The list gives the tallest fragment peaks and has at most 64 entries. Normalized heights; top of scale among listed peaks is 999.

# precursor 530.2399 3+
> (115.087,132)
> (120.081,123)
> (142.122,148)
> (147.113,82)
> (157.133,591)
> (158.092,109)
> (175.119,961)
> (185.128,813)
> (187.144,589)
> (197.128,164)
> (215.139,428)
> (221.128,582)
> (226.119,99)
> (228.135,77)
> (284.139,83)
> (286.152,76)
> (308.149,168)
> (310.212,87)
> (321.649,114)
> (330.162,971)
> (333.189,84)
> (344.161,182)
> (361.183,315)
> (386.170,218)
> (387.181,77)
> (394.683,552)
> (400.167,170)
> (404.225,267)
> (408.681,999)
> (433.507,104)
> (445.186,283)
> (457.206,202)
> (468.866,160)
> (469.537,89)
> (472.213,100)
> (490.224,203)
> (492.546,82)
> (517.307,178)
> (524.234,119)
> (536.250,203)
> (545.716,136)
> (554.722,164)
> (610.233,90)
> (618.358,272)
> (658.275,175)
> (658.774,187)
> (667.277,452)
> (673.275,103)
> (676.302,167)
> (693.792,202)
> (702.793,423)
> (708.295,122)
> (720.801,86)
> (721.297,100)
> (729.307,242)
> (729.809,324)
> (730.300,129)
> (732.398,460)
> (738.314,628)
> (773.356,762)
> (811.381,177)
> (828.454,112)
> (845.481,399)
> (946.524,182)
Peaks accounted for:
- 175.119: y1
- 361.183: y3
- 490.224: y4
- 676.302: y5
- 773.356: y6
- 387.181: y6++
- 554.722: y9++
- 667.277: y11++
- 445.186: y11+++
- 702.793: y12++
- 468.866: y12+++
- 738.314: y13++
- 492.546: y13+++
- 185.128: b2
- 158.092: y1-NH3
- 286.152: y2-H2O
- 472.213: y4-H2O
- 545.716: y9-H2O++
- 610.233: y10-NH3++
- 658.275: y11-H2O++
- 693.792: y12-H2O++
- 729.307: y13-H2O++
- 157.133: a2
- 524.234: prec-H2O+++
- 226.119: internal PQ
- 284.139: internal PW
- 658.774: y11-H2O++ 13C
- 729.809: y13-H2O++ 13C
Candidate sequences:
1) LAAPQPAEPWEGER, carrying a calcium ion in place of two protons (+37.947 Da) at an undetermined site 0.90
Precursor neutral mass: 1587.698 Da

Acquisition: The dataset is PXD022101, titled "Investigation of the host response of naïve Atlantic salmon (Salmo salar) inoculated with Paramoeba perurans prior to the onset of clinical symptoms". The sample was prepared from Salmo salar. Sample details: material: blood serum. Digestion of the proteins employed trypsin. The peptide ions were fragmented by HCD; the mass spectrometer was Q Exactive.